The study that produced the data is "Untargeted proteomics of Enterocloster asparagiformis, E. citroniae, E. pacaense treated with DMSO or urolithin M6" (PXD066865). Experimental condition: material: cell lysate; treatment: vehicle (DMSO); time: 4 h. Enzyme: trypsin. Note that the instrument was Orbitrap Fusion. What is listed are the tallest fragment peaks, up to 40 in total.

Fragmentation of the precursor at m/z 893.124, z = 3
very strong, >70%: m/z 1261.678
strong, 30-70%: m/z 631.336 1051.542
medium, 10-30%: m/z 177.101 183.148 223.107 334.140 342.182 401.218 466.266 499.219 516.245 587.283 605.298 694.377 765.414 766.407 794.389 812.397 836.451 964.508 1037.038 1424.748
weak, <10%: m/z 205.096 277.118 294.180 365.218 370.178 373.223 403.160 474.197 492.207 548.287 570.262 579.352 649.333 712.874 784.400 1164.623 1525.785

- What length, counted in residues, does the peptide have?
  25 amino acid residues.

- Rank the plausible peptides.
  #1 GFEASIPVGFFTYPISQAADITAFK (confident, 99%)

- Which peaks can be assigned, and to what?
  y(2)+ +FK 294.18
y(3)+ +A 365.22
y(4)+ +T 466.27
y(5)+ +I 579.35
y(6)+ +D 694.38
y(7)+ +A 765.41
y(8)+ +A 836.45
y(9)+ +Q 964.51
y(10)+ +S 1051.54
y(11)+ +I 1164.62
y(12)+ +P 1261.68
y(12)++ 631.34
y(13)+ +Y 1424.75
y(13)++ 712.87
y(14)+ +T 1525.79
y(19)++ 1037.04
b(2)+ +GF 205.10
b(3)+ +E 334.14
b(5)+ +AS 492.21
b(6)+ +I 605.30
b(5)-H2O+ 474.20
b(6)-H2O+ 587.28
a(2)+ 177.10
FE internal 277.12
PVGF internal 401.22
PVGFF internal 548.29
PVGFFT internal 649.33

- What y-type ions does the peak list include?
  y2, y3, y4, y5, y6, y7, y8, y9, y10, y11, y12, y13, y14 and y19.